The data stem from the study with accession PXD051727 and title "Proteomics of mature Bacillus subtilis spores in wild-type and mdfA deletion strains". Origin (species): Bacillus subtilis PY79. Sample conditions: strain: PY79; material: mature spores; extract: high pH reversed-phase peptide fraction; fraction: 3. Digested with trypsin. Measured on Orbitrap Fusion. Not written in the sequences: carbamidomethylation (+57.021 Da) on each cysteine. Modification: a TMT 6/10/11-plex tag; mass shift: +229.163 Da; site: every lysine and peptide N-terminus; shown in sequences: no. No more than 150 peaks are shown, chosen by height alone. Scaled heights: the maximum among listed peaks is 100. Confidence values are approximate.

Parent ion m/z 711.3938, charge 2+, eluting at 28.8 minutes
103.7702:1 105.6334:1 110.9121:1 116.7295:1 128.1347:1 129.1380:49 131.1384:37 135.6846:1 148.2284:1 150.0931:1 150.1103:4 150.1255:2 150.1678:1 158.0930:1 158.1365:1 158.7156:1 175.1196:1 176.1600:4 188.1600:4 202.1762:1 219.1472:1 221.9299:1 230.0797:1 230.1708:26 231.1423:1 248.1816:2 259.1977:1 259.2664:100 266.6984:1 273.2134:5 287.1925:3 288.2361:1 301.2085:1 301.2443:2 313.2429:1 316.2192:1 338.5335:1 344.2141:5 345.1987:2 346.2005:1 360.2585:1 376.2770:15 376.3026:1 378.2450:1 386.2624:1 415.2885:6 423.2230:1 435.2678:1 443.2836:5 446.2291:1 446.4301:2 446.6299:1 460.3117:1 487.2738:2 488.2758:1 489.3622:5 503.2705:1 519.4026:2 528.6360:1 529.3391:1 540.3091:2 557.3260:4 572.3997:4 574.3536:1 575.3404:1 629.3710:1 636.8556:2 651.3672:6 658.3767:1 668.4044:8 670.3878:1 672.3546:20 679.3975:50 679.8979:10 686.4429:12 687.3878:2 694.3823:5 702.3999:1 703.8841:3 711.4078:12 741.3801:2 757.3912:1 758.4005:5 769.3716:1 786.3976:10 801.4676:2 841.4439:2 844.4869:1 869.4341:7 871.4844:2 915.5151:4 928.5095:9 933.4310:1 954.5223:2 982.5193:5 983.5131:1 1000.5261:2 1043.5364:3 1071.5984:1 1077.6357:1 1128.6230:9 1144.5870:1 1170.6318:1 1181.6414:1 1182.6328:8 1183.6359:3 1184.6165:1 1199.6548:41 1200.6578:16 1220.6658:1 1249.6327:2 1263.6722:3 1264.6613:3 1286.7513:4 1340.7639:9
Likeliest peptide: GGVNDNM[+15.9949]IK, 0.99
Modified residues: oxidation on M7
Chemical formula: C54[13C]8H106N14[15N]2O19S
Calculated monoisotopic mass: 1420.7750 Da
Intensity explained: 47%
Bonds covered: 8 of 8
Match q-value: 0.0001
Observed mass: 1420.773 Da
Fragment annotation:
376.2770,y1 +K
489.3622,y2 +I
287.1925,b1 +G
344.2141,b2 +G
443.2836,b3 +V
557.3260,b4 +N
672.3546,b5 +D
786.3976,b6 +N
933.4310,b7 +M[+15.9949]
572.3997,y3-CH4SO
686.4429,y4-CH4SO
801.4676,y5-CH4SO
915.5151,y6-CH4SO
1071.5984,y8-CH4SO
769.3716,b6-NH3
869.4341,b7-CH4SO
982.5193,b8-CH4SO
259.1977,a1
316.2192,a2
415.2885,a3
758.4005,a6
679.3975,parent-CH4SO++
230.1708,tag ion
128.1347,tag reporter
129.1380,tag reporter
131.1384,tag reporter
679.8979,parent-CH4SO++ M+1